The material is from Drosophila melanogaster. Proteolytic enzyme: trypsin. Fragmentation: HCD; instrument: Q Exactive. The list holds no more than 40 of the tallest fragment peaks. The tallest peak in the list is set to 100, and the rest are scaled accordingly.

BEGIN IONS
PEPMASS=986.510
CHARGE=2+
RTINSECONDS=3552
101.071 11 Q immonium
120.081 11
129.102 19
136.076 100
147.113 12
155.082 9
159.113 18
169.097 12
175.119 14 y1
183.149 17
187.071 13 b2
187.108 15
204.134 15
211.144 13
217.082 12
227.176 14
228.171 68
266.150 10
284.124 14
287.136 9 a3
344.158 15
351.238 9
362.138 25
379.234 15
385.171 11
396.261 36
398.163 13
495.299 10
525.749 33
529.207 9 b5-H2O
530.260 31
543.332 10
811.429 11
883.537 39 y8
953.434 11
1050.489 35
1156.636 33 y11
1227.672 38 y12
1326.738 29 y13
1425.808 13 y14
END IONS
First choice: EGQTMVVAGTDGPIVTQIR, 90%
Modified residues: none; Calculated monoisotopic mass: 1971.0095 Da; Matched intensity: 25%; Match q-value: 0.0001; Neutral mass: 1971.005 Da